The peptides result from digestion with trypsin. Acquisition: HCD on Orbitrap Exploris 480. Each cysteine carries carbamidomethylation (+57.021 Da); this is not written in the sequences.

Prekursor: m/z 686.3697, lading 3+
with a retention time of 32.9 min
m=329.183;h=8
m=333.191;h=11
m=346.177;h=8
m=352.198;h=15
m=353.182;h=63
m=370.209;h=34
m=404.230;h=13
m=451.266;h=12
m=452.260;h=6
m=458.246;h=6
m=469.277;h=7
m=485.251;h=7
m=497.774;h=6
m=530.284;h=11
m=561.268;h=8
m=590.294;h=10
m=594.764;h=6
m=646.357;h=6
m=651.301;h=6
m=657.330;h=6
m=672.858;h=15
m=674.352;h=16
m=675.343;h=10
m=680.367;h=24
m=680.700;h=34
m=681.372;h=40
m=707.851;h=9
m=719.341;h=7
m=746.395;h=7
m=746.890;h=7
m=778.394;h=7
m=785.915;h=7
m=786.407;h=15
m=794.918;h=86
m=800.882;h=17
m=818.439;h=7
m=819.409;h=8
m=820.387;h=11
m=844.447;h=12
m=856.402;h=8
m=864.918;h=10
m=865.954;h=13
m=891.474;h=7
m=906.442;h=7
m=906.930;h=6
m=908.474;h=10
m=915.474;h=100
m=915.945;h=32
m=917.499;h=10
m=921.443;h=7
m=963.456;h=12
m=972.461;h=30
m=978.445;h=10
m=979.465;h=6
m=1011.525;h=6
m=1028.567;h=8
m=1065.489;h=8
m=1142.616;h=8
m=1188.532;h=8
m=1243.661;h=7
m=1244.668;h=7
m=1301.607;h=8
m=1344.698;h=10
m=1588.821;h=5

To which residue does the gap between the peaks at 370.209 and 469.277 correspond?
Gap: 99.068 | Match: valine (V) | Residue mass: 99.068

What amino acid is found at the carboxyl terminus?
R, arginine.

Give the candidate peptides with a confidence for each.
QLQVPFTTNLPHPVYFR
Conf.: 0.99
Also possible: none in contention

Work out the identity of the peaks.
ion	m/z
int TNL	329.183
int PFT	346.177
b3-H2O	352.198
b3-NH3	353.182
b3	370.209
b4-H2O	451.266
y7^2	458.246
b4	469.277
y3	485.251
int PFTTN	561.268
y11^2	672.858
int PFTTNL	674.352
precursor-H2O^3	680.367
precursor-NH3^3	680.700
y5	681.372
y12^2	746.395
y12^2+i	746.890
y13-H2O^2	785.915
y13-NH3^2	786.407
y13^2	794.918
y6	818.439
y14^2	844.447
y15^2	908.474
y7	915.474
b9-H2O	1011.525
y8	1028.567
b10	1142.616
y10	1243.661
y10+i	1244.668
y11	1344.698
y13	1588.821